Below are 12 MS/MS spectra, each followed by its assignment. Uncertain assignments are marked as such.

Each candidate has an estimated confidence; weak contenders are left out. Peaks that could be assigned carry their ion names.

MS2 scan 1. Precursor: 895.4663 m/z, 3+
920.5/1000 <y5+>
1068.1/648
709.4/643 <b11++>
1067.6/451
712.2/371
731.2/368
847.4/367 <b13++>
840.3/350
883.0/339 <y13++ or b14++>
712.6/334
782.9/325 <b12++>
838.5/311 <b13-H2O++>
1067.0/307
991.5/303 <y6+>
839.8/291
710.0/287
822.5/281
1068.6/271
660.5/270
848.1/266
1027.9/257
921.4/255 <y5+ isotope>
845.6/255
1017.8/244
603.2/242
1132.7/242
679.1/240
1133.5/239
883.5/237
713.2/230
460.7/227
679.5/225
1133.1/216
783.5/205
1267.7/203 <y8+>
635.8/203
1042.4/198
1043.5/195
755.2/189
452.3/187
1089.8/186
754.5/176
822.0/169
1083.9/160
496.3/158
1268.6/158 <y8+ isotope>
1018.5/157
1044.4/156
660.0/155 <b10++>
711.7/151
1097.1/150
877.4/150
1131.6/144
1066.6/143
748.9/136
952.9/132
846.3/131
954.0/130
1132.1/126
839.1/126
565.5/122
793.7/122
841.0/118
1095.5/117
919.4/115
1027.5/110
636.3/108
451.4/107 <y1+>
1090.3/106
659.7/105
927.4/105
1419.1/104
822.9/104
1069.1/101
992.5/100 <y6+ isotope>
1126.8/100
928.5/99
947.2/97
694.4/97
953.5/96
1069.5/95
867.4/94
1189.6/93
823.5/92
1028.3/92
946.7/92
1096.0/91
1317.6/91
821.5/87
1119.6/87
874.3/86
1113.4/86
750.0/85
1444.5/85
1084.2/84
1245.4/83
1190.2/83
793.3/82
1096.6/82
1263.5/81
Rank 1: (tmtpro)-AEDNADTLALVFEAPN(deam)QEK(tmtpro) - 0.75; or something else - 0.25
Neutral mass: 2683.377 Da

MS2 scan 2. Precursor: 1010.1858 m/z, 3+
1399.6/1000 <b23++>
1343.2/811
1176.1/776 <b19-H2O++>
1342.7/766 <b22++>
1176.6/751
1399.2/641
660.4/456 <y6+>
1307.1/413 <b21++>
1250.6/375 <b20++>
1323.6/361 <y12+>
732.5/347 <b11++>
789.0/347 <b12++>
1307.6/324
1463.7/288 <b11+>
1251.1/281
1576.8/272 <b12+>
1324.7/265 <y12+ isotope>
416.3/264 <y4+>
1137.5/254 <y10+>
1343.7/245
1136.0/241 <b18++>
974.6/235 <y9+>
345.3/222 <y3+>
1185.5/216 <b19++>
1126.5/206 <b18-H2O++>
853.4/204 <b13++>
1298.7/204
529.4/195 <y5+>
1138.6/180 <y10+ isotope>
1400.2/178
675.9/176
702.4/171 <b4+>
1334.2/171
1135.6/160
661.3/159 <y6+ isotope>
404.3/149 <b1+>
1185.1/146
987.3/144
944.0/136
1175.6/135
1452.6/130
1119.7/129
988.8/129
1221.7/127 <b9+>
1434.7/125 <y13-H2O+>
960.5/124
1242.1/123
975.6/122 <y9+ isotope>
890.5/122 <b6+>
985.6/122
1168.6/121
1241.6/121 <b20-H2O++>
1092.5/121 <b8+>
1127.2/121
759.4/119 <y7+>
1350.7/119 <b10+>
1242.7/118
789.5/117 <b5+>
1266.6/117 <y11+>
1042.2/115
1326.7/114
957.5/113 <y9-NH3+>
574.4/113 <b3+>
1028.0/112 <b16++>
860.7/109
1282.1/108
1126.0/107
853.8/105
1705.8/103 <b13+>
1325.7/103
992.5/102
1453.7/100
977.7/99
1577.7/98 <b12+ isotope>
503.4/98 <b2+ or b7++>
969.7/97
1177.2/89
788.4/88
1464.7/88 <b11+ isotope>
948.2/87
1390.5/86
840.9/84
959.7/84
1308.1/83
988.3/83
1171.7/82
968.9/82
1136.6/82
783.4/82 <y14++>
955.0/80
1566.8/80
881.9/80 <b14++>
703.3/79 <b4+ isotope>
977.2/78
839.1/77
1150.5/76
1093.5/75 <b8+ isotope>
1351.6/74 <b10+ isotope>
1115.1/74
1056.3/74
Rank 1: (tmtpro)-VVAQSTN(deam)SEEIIEGEYNTVMLAIGR - 0.95
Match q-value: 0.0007; Neutral mass: 3027.536 Da

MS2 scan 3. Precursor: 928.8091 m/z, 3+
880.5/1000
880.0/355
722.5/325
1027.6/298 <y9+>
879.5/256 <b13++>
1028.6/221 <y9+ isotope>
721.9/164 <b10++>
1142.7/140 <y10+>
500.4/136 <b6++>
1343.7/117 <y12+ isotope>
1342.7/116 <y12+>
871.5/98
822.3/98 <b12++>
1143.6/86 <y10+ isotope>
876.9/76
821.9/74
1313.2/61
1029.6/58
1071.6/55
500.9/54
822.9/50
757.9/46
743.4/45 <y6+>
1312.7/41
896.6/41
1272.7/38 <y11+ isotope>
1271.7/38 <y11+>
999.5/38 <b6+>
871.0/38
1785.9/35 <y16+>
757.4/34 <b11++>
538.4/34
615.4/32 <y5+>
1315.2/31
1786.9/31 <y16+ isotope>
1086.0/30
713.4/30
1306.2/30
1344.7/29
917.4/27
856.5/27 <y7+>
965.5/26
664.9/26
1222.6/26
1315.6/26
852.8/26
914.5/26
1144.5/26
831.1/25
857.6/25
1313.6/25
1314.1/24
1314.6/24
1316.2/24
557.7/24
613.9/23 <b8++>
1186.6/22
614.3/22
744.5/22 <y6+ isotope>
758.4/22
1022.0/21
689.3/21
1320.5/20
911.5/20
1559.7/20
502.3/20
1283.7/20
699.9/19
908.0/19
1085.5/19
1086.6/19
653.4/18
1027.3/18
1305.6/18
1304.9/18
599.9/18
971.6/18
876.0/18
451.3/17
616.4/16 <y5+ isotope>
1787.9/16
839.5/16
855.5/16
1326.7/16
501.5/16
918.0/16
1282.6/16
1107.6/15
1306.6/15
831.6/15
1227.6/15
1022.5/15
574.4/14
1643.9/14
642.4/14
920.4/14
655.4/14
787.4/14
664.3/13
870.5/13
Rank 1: (tmtpro)-RPTPQDNLTDAEN(deam)GNIQLQAQR - 0.98
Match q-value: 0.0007; Neutral mass: 2783.405 Da

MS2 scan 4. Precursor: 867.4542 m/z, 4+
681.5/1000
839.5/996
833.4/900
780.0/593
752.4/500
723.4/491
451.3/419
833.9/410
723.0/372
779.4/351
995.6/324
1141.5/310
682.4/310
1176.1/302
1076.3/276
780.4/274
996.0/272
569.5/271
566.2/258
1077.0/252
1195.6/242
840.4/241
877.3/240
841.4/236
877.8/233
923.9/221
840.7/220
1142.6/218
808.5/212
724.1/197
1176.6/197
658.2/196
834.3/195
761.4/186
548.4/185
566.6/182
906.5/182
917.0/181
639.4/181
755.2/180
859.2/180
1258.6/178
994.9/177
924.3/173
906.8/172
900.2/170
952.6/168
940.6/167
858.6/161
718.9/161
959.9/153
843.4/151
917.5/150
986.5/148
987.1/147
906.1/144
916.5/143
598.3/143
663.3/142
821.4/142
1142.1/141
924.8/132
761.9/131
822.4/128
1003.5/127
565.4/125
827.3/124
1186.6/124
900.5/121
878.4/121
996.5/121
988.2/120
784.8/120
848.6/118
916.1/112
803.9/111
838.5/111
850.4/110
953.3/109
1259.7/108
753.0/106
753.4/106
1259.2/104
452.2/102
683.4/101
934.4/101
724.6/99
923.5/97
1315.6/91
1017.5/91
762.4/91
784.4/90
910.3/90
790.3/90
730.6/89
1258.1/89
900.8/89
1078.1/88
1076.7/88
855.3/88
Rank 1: not identified
Neutral mass: 3465.788 Da

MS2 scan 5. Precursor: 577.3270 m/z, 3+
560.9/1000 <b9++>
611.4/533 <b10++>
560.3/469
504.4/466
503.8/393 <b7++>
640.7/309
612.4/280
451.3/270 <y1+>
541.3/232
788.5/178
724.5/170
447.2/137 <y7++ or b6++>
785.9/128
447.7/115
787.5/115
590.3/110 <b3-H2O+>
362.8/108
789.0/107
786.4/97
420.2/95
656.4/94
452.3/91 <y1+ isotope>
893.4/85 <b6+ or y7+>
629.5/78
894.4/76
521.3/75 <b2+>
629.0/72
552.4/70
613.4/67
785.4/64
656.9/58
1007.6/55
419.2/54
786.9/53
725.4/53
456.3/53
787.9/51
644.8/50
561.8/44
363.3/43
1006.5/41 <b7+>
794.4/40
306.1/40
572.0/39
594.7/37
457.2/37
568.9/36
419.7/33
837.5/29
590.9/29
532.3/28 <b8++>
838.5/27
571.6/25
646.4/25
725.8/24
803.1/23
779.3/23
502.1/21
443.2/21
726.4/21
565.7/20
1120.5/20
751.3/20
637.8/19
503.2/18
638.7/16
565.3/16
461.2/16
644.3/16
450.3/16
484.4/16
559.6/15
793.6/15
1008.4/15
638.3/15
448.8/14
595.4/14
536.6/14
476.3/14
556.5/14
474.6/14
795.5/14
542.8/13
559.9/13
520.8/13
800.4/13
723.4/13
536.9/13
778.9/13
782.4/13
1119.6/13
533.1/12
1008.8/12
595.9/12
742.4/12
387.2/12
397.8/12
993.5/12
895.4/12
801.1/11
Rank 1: (tmtpro)-ESSLDGLGGTGK(tmtpro) as its M+1 isotope - 0.70; or (tmtpro)-SSDEAVILC(cam)K(tmtpro) - 0.15; or something else - 0.15
The evidence is split between these peptides.
Neutral mass: 1728.959 Da (M+1 peak)

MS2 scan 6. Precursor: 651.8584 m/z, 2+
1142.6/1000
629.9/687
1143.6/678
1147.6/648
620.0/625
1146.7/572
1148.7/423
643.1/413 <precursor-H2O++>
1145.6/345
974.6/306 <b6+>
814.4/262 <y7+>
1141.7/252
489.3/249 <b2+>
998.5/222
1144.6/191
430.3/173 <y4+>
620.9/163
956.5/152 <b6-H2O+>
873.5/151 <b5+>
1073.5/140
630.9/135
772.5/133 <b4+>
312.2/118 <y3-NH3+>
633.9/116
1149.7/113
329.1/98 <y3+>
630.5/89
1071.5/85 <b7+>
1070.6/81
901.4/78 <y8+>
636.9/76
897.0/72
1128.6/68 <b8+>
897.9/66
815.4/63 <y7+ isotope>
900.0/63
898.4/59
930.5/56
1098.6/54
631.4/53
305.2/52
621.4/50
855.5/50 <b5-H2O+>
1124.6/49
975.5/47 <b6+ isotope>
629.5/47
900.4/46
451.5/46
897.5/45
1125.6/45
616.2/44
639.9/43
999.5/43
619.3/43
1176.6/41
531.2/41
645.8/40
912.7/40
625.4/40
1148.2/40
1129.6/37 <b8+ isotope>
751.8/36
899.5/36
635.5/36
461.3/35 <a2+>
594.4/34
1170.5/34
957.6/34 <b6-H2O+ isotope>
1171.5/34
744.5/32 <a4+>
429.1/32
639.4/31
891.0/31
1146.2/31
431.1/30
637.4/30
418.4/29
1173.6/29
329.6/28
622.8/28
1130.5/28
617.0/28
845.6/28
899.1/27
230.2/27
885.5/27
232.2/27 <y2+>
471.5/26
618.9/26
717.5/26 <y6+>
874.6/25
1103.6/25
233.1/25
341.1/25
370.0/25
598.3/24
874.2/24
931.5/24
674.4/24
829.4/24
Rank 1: (tmtpro)-PSPWTTPGR - 0.99
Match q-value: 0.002; Neutral mass: 1301.702 Da

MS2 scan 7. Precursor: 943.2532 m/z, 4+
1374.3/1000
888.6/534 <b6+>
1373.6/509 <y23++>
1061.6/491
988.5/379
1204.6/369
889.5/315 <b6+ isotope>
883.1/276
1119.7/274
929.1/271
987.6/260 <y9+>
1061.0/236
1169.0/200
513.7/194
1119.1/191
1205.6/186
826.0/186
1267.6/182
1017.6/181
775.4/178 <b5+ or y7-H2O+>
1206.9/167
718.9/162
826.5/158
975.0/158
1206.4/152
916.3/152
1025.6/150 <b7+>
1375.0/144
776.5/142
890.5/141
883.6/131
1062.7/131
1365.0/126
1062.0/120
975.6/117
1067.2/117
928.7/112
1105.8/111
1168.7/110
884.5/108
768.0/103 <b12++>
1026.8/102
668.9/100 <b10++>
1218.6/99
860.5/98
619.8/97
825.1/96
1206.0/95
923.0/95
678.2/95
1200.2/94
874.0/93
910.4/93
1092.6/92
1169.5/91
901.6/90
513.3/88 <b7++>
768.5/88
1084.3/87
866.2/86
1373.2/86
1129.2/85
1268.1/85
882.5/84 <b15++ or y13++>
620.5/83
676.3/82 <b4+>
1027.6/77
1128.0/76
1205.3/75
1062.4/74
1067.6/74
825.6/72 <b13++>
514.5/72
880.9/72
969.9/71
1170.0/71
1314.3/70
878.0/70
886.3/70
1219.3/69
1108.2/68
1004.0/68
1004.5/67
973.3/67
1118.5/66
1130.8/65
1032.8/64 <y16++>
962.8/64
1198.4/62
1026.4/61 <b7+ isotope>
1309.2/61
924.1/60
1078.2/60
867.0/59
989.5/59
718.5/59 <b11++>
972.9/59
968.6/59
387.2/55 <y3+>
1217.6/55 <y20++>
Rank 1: (tmtpro)-SLGNVIHPDVVVN(deam)GGQDQSK(tmtpro)EPPYGADVLR - 0.75; or (tmtpro)-SLGNVIHPDVVVNGGQ(deam)DQSK(tmtpro)EPPYGADVLR - 0.10; or (tmtpro)-SLGNVIHPDVVVNGGQDQ(deam)SK(tmtpro)EPPYGADVLR - 0.05
The site of the modification is ambiguous.
Neutral mass: 3768.984 Da

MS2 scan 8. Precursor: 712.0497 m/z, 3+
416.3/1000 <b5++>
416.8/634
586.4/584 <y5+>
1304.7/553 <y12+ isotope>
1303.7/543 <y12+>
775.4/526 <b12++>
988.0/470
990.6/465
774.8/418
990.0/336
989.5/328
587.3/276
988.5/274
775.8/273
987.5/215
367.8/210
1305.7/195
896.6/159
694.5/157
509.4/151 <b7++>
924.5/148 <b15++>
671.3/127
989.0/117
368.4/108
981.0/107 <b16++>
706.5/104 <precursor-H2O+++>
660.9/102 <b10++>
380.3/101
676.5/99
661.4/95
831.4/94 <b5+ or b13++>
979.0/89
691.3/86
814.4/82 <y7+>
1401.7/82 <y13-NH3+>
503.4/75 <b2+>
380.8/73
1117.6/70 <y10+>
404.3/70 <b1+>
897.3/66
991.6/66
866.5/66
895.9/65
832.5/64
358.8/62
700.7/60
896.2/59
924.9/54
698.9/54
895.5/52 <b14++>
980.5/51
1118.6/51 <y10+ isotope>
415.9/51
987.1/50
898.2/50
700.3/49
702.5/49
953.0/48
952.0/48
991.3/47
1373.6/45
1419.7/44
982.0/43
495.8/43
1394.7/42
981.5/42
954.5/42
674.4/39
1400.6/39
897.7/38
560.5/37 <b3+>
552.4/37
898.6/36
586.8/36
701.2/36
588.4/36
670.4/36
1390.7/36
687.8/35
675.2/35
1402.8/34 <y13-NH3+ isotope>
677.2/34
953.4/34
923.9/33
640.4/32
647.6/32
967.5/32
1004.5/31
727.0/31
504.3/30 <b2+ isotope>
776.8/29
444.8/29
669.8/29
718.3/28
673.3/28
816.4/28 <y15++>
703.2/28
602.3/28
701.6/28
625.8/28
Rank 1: (tmtpro)-VVGRN(deam)GESSELDLQGIR - 0.98
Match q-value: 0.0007; Neutral mass: 2133.127 Da

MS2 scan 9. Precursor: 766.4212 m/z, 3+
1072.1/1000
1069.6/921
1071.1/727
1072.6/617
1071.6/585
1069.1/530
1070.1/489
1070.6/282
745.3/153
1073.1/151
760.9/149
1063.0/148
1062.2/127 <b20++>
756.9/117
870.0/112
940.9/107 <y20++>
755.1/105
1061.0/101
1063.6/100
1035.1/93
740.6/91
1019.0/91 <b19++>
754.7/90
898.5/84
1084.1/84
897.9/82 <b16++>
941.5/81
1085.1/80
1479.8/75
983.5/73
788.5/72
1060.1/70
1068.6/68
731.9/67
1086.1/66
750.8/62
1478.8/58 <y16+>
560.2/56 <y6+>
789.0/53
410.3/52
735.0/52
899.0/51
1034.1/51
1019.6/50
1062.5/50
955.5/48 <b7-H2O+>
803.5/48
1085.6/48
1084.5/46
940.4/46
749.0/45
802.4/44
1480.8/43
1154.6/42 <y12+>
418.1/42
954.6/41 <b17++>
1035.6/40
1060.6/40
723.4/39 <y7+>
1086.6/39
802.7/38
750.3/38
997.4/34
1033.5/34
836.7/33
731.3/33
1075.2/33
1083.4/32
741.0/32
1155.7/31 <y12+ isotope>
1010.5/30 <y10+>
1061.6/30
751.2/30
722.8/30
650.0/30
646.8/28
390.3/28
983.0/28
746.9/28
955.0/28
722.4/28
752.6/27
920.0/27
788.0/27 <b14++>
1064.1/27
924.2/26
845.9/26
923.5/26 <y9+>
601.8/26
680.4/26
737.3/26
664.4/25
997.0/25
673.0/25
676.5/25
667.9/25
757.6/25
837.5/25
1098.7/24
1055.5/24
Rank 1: (tmtpro)-LSSARPGGLGSSSLYGLGASR - 0.90
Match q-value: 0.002; Neutral mass: 2296.242 Da

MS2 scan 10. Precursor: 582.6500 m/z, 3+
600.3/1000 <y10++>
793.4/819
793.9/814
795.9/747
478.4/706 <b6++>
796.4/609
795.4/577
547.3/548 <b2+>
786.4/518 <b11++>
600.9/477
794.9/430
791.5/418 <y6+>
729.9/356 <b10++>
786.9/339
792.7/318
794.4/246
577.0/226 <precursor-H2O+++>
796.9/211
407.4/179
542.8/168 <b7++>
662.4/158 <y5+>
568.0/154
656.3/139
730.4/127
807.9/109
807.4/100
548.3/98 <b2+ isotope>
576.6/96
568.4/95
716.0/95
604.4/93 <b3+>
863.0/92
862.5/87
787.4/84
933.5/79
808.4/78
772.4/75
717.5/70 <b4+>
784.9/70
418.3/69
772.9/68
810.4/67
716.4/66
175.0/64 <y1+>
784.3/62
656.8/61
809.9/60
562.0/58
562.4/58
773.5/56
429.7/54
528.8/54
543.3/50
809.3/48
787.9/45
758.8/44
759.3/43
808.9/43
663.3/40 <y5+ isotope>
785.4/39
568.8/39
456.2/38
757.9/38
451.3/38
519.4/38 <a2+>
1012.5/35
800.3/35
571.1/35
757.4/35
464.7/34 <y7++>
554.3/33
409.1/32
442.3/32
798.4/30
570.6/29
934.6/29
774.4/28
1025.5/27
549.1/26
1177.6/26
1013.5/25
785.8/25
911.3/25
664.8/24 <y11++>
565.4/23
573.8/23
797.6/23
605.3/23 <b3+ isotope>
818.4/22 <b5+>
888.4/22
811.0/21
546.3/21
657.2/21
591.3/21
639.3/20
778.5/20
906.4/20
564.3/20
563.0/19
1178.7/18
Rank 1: (tmtpro)-LEGLTDEINFLR and a sodium ion in place of a proton (+21.982 Da), position not fixed by the fragments - 0.90
Neutral mass: 1744.928 Da

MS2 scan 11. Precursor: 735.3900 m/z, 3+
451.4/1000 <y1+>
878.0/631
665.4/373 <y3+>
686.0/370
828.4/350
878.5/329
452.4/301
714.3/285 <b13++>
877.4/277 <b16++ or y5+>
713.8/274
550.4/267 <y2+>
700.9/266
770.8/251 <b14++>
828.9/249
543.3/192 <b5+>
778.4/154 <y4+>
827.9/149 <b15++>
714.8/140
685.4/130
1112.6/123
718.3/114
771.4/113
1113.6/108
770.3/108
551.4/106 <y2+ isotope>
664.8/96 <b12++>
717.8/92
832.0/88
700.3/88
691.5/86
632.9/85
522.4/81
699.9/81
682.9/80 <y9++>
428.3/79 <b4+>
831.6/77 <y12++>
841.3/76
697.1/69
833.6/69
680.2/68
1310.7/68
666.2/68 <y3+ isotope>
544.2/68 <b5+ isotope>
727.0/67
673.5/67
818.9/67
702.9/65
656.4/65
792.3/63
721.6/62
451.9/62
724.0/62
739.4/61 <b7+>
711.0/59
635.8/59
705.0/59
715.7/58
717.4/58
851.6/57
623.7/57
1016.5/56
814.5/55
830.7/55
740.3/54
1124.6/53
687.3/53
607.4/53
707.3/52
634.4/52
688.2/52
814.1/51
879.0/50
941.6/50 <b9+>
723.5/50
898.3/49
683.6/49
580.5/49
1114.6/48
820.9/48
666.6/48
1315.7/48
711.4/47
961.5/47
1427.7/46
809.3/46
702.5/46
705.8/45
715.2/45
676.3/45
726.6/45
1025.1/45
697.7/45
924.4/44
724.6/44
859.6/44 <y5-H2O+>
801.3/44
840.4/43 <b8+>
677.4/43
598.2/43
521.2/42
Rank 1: NAELDPVTTEEQVLDVK(tmtpro) - 0.99
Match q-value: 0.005; Neutral mass: 2203.148 Da

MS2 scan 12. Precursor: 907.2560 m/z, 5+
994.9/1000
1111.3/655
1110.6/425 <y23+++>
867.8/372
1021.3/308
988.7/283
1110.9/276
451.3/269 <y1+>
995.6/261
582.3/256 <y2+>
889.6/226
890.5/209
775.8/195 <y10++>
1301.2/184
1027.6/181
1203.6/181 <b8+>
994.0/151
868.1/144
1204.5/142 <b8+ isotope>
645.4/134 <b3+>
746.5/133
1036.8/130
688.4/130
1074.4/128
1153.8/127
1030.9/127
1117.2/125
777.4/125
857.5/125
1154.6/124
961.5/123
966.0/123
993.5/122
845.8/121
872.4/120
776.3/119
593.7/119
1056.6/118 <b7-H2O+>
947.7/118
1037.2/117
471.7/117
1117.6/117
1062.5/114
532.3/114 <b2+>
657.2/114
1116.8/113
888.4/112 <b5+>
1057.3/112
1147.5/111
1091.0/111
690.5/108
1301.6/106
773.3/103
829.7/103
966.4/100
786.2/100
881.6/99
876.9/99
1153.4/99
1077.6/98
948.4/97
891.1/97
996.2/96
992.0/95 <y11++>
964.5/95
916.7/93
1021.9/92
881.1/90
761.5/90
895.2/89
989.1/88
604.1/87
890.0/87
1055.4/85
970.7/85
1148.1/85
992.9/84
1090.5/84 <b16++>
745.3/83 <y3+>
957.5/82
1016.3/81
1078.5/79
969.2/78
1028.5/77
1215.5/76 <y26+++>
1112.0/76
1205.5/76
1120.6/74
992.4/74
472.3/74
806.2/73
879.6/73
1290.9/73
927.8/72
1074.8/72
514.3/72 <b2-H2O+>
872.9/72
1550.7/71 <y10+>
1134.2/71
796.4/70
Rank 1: (tmtpro)-QVINEGEEPENFFWVGIGAQK(tmtpro)PYDDDAEYMK(tmtpro) as its M+1 isotope - 0.85; or something else - 0.15
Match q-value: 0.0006; Neutral mass: 4531.244 Da (M+1 peak)

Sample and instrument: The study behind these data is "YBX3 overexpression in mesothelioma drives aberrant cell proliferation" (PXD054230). The sample was taken from Homo sapiens. OOPS (AGPC phase partition) interfaces and inputs solubilised in RapiGest, reduced, alkylated, trypsin digested, TMTpro labelled, high-pH reverse-phase fractionated; nano-LC C18 on Orbitrap Eclipse, DDA with TMT MS2/MS3. Sample conditions: material: cultured cells; mixed conditions: mesothelioma patient-derived cell lines 7T, 8T, 13T and healthy primary control cells. Peptides were produced with trypsin as the protease. The data were collected using CID fragmentation. Low-resolution MS/MS; allow 0.5 m/z on fragment masses.